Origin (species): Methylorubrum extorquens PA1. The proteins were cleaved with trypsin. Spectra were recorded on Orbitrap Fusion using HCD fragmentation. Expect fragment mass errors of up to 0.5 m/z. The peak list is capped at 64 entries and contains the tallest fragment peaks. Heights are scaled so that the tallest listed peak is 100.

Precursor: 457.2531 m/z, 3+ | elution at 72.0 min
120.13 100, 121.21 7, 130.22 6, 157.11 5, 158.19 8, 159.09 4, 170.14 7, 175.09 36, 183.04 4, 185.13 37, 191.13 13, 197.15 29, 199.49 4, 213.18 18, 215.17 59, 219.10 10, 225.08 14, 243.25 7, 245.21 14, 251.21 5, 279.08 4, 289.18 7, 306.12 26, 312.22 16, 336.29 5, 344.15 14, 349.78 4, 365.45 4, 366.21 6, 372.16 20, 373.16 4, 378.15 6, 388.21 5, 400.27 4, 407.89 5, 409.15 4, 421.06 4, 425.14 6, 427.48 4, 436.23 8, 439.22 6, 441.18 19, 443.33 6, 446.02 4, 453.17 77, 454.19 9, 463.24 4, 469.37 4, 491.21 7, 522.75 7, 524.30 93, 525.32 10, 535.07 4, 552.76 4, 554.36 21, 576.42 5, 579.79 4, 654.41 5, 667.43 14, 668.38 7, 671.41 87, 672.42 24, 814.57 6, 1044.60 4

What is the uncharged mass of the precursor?
(m/z − 1.00728) × 3 = 1368.737 Da.

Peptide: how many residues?
It contains 11 residues.

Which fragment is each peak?
120.13 → F immonium
158.19 → y1-NH3
175.09 → y1
185.13 → a2
213.18 → b2
312.22 → y2
407.89 → y6 2+
441.18 → y3
522.75 → y8 2+
554.36 → y4
667.43 → y5
668.38 → y5 isotope
814.57 → y6
1044.60 → y8

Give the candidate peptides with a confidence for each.
LVLDDFIIEHR
How sure: almost certain, 99%

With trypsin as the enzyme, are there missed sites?
Missed sites: 0.

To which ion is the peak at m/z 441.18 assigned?
m/z 441.18 is y3: the last 3 residues (EHR), charge 1+.

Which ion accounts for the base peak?
The peak at m/z 120.13 is assigned to F immonium, which represents the immonium ion of phenylalanine.

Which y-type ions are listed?
y1, y2, y3, y4, y5, y6 and y8.